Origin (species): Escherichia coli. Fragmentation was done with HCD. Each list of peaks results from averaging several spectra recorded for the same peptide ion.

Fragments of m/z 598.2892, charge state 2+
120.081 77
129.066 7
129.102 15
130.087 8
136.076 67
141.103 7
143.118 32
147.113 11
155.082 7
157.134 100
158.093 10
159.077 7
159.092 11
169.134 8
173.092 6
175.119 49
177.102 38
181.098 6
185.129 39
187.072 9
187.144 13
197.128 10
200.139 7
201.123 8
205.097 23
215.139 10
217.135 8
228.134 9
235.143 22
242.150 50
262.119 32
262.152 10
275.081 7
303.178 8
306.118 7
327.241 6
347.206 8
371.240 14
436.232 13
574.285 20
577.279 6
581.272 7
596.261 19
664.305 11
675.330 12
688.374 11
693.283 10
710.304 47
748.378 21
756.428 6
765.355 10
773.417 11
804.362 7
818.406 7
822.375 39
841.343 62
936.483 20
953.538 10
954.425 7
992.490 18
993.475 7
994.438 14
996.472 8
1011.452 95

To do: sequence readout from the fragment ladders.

Taking the precursor at m/z 598.2892 with its charge of 2+, we get a neutral mass of 1194.564 Da.

With water plus a proton (19.018) as the starting point, the y ladder from the C-terminus reads:
y1 175.119: +156.101 = R
y3 436.232: +261.113 = possibly F + N
y 596.261: +160.029 = possibly C + G
y 710.304: +114.043 = N
y 841.343: +131.039 = M
y 954.425: +113.082 = L/I
y 1011.452: +57.027 = G
How far from the last y ion to MH+? 184.12 = possibly A + L/I

b ions in order from the N-terminus, measured from a proton (1.007):
b2 185.129: +184.122 = possibly A + L/I
b3 242.150: +57.021 = G

So far the sequence reads [gap 184.122]GLMN[gap 160.029][gap 261.113]R, with masses in place of the unread parts. L = Leu or Ile.

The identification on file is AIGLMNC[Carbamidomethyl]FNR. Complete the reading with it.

184.122: AI, 184.121 by calculation
160.029: C[Carbamidomethyl], 160.031 by calculation
261.113: FN, 261.111 by calculation
The whole peptide comes to 1194.564 Da, against 1194.564 measured.

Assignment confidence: 99%
Peak identities:
120.08: immonium F
157.13: a2
158.09: y1-NH3
175.12: y1
185.13: b2
242.15: b3
262.12: int FN
275.08: int NC[Carbamidomethyl]
436.23: y3
596.26: y4
693.28: y5-NH3
710.30: y5
841.34: y6
954.43: y7
1011.45: y8